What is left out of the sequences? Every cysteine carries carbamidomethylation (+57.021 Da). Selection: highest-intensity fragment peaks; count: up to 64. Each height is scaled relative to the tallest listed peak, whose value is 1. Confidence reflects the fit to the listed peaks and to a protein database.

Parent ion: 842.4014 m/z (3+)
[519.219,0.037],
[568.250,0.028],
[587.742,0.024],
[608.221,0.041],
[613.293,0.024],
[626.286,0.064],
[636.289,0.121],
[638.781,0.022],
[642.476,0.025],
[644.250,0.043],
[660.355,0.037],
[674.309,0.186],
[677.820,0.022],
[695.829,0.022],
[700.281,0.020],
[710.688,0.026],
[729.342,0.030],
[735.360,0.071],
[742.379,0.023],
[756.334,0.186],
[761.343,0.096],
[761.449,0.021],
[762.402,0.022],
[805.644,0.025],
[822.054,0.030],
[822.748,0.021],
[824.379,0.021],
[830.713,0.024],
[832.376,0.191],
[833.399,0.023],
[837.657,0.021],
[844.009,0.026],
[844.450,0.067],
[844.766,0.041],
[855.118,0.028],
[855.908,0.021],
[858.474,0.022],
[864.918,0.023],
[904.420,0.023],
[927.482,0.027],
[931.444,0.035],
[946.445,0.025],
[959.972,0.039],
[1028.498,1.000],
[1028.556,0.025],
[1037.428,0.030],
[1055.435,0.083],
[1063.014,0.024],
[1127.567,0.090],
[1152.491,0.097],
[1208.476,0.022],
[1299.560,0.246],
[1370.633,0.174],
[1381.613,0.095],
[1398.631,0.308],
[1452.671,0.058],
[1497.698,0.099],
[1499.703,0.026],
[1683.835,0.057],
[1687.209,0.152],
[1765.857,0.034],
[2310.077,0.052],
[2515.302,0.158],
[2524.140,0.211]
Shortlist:
1. FNDEHIPDSPFVVPVASPSDEAR (fairly confident, 90%)
Molecular formula: C112H165N29O38
Bonds covered: 10 of 22
Neutral mass: 2524.182 Da
Annotated peaks:
674.309 y6
761.343 y7 +S
832.376 y8 +A
931.444 y9 +V
1028.498 y10 +P
1127.567 y11 +V
756.334 b6
1055.435 b9 +PDS
1152.491 b10 +P
1299.560 b11 +F
1398.631 b12 +V
1497.698 b13 +V
1037.428 b9-H2O
519.219 b9-H2O++
1381.613 b12-NH3
1370.633 a12

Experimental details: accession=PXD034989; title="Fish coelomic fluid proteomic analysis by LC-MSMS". The digest was prepared with trypsin. The instrument was timsTOF Pro.